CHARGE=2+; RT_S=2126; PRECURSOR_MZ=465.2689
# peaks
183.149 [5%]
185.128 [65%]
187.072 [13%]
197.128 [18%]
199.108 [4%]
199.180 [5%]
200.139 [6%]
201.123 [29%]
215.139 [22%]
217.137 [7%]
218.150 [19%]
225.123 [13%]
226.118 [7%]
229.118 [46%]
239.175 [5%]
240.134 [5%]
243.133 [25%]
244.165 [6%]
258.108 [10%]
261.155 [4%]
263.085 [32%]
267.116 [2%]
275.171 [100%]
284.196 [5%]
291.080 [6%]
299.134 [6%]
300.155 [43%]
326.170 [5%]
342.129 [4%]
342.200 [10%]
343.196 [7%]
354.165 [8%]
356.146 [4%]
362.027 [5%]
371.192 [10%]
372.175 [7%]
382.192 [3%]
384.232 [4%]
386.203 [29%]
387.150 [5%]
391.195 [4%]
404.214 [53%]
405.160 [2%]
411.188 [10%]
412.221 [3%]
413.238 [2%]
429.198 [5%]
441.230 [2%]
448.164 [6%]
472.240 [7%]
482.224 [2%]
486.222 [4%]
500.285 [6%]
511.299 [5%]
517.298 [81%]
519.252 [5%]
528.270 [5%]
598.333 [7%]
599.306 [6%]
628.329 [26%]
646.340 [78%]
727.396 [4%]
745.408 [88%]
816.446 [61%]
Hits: {"LAVELEGAK": "99%"}
Modified residues: none
Monoisotopic mass: 928.5229 Da
Mass error: +0.3 ppm
Share of listed intensity explained: 79%
From protein: Flagellar attachment zone protein (LMXM_33_0680, E9B4N7)
Protein's organism: Leishmania mexicana
Ions assigned: y_2 (218.150); y_3 (275.171); y_4 (404.214); y_5 (517.298); y_6 (646.340); y_7 (745.408); y_8 (816.446); b_2 (185.128); b_3 (284.196); b_4 (413.238); y_2-H2O (200.139); y_2-NH3 (201.123); y_4-H2O (386.203); y_6-H2O (628.329); y_7-H2O (727.396); int. EG (187.072); int. EL-CO (215.139); int. EL-H2O (225.123); int. VE (229.118); int. EL (243.133); int. EGA (258.108); int. AVE (300.155); int. VEL (342.200); int. ELE-H2O (354.165); int. LEGA (371.192); int. ELE (372.175); int. ELEG (429.198)

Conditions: Species of origin: Leishmania mexicana MHOM/GT/2001/U1103. The sample: strain: MHOM/GT/2001/U1103 Cas9 T7; material: flagellar skeletons (axonemes) of promastigotes; genotype: parental (Cas9 T7); extract: detergent- and salt-insoluble flagellar skeleton fraction. Peptides were generated by digestion with trypsin. Instrument = Q Exactive; fragmentation = HCD.